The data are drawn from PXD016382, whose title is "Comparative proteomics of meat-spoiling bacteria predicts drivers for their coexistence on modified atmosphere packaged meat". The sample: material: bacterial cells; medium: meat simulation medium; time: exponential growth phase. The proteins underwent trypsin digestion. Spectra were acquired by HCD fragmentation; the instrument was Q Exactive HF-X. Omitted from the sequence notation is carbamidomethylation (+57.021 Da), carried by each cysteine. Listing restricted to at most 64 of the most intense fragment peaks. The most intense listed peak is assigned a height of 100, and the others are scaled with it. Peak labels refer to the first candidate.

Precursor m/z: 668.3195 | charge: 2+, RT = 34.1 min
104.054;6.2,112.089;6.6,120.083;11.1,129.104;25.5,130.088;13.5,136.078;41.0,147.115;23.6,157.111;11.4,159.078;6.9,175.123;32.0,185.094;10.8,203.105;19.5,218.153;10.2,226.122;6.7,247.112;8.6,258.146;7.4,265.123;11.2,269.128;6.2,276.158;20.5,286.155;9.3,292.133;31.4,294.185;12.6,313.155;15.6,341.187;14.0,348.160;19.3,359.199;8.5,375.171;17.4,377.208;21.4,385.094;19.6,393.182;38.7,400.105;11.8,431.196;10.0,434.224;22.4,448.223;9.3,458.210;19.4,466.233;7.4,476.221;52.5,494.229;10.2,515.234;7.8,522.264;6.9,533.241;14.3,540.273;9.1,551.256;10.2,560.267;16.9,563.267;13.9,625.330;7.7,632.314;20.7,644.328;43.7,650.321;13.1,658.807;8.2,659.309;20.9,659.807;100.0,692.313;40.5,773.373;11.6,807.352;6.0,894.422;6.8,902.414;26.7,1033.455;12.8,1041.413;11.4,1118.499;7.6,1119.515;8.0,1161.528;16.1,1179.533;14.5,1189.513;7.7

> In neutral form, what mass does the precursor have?
1334.624 Da, i.e. (m/z − 1.00728) × 2.

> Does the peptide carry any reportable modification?
None to report.

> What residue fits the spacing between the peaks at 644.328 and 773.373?
The separation is 129.045, consistent with glutamate (E) at residue mass 129.043.

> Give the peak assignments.
y1 +R (175.12), y3 +MQ (434.22), y4 +E (563.27), y5 +E (692.31), y9 (1179.53), b5 (644.33), b6 +E (773.37), b7 +E (902.41), b8 +M (1033.46), b9 +Q (1161.53), y1-H2O (157.11), y2-NH3 (286.16), prec-H2O++ (659.31), prec-NH3++ (659.81), imm. M (104.05), imm. R-NH3 (112.09)

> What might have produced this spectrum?
RMQLDEEMQR
Probability correct: 99%

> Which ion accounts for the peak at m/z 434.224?
The ion observed at m/z 434.224 is y3. It represents the last 3 residues (MQR), charge 1+.